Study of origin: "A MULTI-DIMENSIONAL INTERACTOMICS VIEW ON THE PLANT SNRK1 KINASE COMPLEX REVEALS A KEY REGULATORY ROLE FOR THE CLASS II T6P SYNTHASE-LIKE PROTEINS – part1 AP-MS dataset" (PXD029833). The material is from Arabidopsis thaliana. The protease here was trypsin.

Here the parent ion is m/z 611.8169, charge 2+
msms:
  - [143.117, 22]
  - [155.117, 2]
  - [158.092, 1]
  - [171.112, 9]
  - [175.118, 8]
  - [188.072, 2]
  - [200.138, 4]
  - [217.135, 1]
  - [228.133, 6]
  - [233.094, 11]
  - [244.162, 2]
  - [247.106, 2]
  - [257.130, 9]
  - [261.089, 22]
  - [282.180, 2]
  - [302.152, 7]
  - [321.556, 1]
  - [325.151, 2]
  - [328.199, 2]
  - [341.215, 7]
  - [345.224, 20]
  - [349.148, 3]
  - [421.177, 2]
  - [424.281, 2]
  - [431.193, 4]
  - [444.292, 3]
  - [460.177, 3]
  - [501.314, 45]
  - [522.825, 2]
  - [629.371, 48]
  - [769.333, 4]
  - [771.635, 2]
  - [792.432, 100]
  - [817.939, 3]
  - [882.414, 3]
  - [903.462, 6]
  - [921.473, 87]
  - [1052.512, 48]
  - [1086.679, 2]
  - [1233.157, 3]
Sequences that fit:
#1 GLMEYQGVGLR 0.99
Mods: none | Calculated mass: 1221.6176 Da | Precursor error: +1.4 ppm | Share of listed intensity explained: 87% | Bond coverage: 8 of 10 | Measured neutral mass: 1221.619 Da | Residues the ladder does not order: G1-L2, G9-L10
Assignments:
143.117: a2
158.092: y1-NH3
171.112: b2
175.118: y1
233.094: internal-ME-CO
261.089: internal-ME
302.152: b3
328.199: y3-NH3
345.224: y3
349.148: internal-YQG
431.193: b4
444.292: y4
501.314: y5
629.371: y6
792.432: y7
903.462: y8-H2O
921.473: y8
1052.512: y9